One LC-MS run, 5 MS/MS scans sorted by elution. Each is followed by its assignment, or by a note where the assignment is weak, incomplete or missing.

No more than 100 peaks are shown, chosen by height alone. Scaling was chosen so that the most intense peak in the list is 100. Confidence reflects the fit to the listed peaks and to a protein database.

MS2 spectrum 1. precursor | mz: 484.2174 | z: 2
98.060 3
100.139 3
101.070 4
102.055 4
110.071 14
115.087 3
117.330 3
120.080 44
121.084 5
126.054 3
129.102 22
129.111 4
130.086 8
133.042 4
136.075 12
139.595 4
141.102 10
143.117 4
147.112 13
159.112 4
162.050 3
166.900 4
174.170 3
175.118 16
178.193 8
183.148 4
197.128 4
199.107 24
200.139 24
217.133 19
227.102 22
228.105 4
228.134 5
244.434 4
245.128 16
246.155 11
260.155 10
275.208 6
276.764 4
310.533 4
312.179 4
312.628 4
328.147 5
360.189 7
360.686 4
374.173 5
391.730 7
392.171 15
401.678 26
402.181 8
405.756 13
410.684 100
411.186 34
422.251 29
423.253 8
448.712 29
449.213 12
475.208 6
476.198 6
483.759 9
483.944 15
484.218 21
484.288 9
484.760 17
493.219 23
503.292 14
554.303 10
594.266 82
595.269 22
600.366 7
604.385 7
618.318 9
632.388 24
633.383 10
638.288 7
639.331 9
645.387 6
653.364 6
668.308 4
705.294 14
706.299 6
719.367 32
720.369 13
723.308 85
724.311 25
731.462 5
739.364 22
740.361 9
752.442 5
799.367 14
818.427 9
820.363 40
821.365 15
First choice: FPETTGC[Carbamidomethyl]R
ID confidence: almost certain, 99%
Next best: -
Formula: C40H62N12O14S; From protein: Aspartyl/asparaginyl beta-hydroxylase (ASPH, Q12797); Precursor neutral mass: 966.420 Da
Interpreted peaks:
- 102.055: immonium E
- 120.080: immonium F
- 121.084: immonium F 13C
- 133.042: immonium C(cam)
- 175.118: y(1)
- 199.107: int PE-CO
- 217.133: a(2)
- 227.102: int PE
- 228.105: int PE 13C
- 245.128: b(2)
- 374.173: b(3)
- 392.171: y(3)
- 401.678: y(7)-H2O^2
- 402.181: y(7)-H2O^2 13C
- 410.684: y(7)^2
- 411.186: y(7)^2 13C
- 475.208: y(4)-H2O
- 484.218: prec^2
- 493.219: y(4)
- 594.266: y(5)
- 595.269: y(5) 13C
- 705.294: y(6)-H2O
- 706.299: y(6)-H2O 13C
- 723.308: y(6)
- 724.311: y(6) 13C
- 820.363: y(7)
- 821.365: y(7) 13C

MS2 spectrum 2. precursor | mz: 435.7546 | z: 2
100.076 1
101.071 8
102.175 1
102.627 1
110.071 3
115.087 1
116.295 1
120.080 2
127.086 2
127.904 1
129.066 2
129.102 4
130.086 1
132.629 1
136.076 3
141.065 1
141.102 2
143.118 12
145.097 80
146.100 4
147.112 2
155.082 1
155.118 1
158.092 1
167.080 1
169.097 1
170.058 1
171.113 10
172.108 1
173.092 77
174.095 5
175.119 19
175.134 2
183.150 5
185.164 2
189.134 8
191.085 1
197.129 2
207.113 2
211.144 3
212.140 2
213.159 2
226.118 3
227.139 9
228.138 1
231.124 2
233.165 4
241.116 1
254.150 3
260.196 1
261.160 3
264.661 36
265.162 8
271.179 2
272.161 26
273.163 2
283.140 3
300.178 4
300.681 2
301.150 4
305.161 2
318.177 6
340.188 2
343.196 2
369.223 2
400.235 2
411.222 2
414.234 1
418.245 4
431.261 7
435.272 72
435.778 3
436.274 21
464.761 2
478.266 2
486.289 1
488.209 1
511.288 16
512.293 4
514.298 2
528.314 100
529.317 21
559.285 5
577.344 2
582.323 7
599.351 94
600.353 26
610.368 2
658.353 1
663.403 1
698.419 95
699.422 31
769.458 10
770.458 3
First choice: QITPLGNK
ID confidence: more likely than not, 65%
Next best: QITLPGNK, less likely, 5%; anything else, less likely, 30%
The peaks leave doubt about the order of one residue pair.
Precursor neutral mass: 869.495 Da
Interpreted peaks for the first candidate:
- 101.071: a(1)
- 129.102: y(1)-H2O
- 130.086: y(1)-NH3
- 147.112: y(1)
- 261.160: y(2)
- 264.661: y(5)^2
- 265.162: y(5)^2 13C
- 301.150: y(3)-NH3
- 318.177: y(3)
- 343.196: b(3)
- 414.234: y(4)-NH3
- 431.261: y(4)
- 511.288: y(5)-NH3
- 512.293: y(5)-NH3 13C
- 528.314: y(5)
- 529.317: y(5) 13C

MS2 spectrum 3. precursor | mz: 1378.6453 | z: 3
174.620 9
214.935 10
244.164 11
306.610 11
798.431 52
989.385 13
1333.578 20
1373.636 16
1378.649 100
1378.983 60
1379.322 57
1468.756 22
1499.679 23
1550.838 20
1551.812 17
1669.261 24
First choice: YEVSKSENENQEQIEESKEQQEPSSGGSVVPTVQEPK
ID confidence: about even, 60%
Next best: anything else, about even, 40%
Precursor neutral mass: 4132.914 Da
Interpreted peaks:
- 244.164: y(2)
- 798.431: y(7)
- 1333.578: b(22)^2
- 1378.649: prec^3
- 1378.983: prec^3 13C
- 1379.322: prec^3 13C2
- 1468.756: y(15)

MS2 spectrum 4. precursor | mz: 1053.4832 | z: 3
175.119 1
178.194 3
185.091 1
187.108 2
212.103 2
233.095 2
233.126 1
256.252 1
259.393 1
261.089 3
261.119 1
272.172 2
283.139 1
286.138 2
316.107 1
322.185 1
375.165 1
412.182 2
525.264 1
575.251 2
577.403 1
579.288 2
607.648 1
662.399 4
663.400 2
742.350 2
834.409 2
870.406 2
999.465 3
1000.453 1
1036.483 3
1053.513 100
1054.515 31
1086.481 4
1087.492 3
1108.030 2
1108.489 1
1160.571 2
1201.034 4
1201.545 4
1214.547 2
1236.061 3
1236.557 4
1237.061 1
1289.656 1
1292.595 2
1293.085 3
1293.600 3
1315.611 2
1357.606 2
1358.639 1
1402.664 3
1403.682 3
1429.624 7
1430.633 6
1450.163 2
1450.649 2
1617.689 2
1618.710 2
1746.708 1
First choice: YPNAELAWC[Carbamidomethyl]QEEHKNQGYYDYVKPR
ID confidence: highly likely, 90%
Next best: -
Formula: C142H200N38O43S; From protein: 2-oxoglutarate dehydrogenase complex component E1 (OGDH, Q02218); Precursor neutral mass: 3157.428 Da
Interpreted peaks:
- 175.119: y(1)
- 233.126: a(2)
- 261.119: b(2)
- 272.172: y(2)
- 283.139: int PNA
- 375.165: b(3)
- 412.182: int PNAE
- 525.264: int PNAEL
- 575.251: b(5)
- 662.399: y(5)
- 663.400: y(5) 13C
- 742.350: b(7)-NH3
- 834.409: y(13)^2
- 1160.571: y(9)
- 1236.061: y(19)^2
- 1236.557: y(19)^2 13C
- 1237.061: y(19)^2 13C2
- 1292.595: y(20)^2
- 1402.664: y(11)

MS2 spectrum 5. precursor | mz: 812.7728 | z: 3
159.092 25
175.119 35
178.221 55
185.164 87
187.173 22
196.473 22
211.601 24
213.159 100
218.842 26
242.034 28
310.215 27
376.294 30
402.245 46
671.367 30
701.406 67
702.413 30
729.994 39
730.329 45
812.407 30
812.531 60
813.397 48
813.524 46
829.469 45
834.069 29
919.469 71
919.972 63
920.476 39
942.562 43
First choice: VLVTSVPHAMTGSDVLQWIVQR
ID confidence: highly likely, 90%
Next best: -
Formula: C109H178N30O31S; From protein: Regulator of G-protein signaling 9 (RGS9, O75916); Precursor neutral mass: 2435.297 Da
Interpreted peaks:
- 159.092: immonium W
- 175.119: y(1)
- 185.164: a(2)
- 213.159: b(2)
- 402.245: y(3)
- 701.406: y(5)
- 702.413: y(5) 13C
- 829.469: y(6)
- 919.469: y(16)^2
- 919.972: y(16)^2 13C
- 920.476: y(16)^2 13C2
- 942.562: y(7)

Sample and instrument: Organism: Homo sapiens. Experimental condition: material: retinal pigment epithelium, organelle-enriched fraction; clinical group: no AMD (Minnesota Grading System stage 1). The peptides result from digestion with trypsin. Recorded on Orbitrap Fusion Lumos.